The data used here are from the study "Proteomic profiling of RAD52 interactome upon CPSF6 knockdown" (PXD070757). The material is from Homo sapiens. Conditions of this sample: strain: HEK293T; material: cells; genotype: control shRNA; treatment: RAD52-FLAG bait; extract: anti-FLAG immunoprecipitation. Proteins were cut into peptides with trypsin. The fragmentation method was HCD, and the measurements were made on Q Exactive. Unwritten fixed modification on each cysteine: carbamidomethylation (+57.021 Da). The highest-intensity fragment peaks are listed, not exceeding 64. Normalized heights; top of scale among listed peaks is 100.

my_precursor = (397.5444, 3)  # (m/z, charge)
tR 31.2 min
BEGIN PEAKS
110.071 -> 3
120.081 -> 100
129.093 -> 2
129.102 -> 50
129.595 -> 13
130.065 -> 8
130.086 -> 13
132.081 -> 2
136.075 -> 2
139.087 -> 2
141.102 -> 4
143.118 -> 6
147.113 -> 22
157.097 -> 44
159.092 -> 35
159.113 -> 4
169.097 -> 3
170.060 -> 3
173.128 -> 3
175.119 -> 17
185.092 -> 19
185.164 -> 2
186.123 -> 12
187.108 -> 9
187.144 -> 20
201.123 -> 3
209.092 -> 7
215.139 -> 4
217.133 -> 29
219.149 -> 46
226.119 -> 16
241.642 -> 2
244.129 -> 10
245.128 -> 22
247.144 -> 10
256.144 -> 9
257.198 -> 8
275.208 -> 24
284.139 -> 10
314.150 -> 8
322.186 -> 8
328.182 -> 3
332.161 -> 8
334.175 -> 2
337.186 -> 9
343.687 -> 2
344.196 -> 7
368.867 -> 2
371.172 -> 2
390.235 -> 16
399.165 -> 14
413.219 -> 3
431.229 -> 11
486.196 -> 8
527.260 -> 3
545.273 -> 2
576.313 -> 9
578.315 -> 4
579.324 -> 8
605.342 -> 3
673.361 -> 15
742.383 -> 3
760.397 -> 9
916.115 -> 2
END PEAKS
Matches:
1. SPFVSPWDKK (99%)
Calculated monoisotopic mass: 1189.6132 Da
Precursor mass error: -1.5 ppm
Intensity explained: 80%
Backbone bonds with an ion: 8 of 9
Source protein: Putative ATP-dependent RNA helicase DHX57 (DHX57, Q6P158)
Position in protein: 1095-1104
Precursor neutral mass: 1189.611 Da
Order not shown by the fragments: S1-P2
Interpreted peaks: 120.08 is immonium F; 129.10 is y(1)-H2O; 129.60 is y(2)-NH3^2; 130.09 is y(1)-NH3; 147.11 is y(1); 157.10 is a(2); 159.09 is immonium W; 185.09 is b(2); 187.11 is y(3)-NH3^2; 217.13 is internal-PF-CO; 219.15 is internal-FV-CO; 244.13 is internal-DK; 245.13 is internal-PF; 247.14 is internal-FV; 256.14 is internal-PW-CO; 257.20 is y(2)-H2O; 275.21 is y(2); 284.14 is internal-PW; 314.15 is b(3)-H2O; 328.18 is y(5)-H2O^2; 332.16 is b(3); 334.18 is internal-FVS; 337.19 is y(5)^2; 344.20 is internal-PFV; 371.17 is internal-SPW; 390.24 is y(3); 399.17 is internal-PWD; 413.22 is b(4)-H2O; 431.23 is b(4); 486.20 is internal-SPWD; 527.26 is internal-PWDK; 576.31 is y(4); 673.36 is y(5); 742.38 is y(6)-H2O; 760.40 is y(6)